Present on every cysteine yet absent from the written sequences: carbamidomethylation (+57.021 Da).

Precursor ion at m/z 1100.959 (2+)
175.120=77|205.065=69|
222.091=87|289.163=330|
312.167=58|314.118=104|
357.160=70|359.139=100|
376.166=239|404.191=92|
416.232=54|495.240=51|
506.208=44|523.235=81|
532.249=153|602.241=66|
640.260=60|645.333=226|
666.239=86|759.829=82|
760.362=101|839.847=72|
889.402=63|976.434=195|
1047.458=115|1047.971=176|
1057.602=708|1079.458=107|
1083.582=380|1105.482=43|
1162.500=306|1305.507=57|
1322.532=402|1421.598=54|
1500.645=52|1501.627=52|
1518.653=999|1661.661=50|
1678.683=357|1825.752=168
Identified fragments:
175.120: y1 +R
289.163: y2 +N
404.191: y3 +D
532.249: y4 +Q
645.333: y5 +I
760.362: y6 +D
889.402: y7 +E
976.434: y8 +S
1105.482: y9 +E
1162.500: y10 +G
1322.532: y11 +C
1421.598: y12 +V
1518.653: y13 +P
759.829: y13^2
1678.683: y14 +C
839.847: y14^2
1825.752: y15 +F
205.065: b2 +GM[Oxidation]
376.166: b3 +K[Carbamyl]
523.235: b4 +F
1305.507: y11-NH3
1500.645: y13-H2O
1501.627: y13-NH3
1661.661: y14-NH3
312.167: b3-CH4SO
359.139: b3-NH3
506.208: b4-NH3
666.239: b5-NH3
495.240: a4
357.160: int(CPV)
Sequence: GM[Oxidation]K[Carbamyl]FCPVCGESEDIQDNR
How sure: probable, 90%
PTMs: oxidation on M2 and carbamylation on K3
Formula: C87H137N27O34S3
Monoisotopic mass: 2199.8983 Da
Matched intensity: 72%
Bond coverage: 16 of 17
Neutral mass: 2199.903 Da

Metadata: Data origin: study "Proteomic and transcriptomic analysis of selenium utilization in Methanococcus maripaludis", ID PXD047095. The sample analysed here came from Methanococcus maripaludis. Recorded for this sample: strain: JJ (DSM 2067); genome: CP026606; material: cells; medium: McSe medium. Protein digestion was performed with trypsin. The fragmentation method was HCD, and the measurements were made on Q Exactive.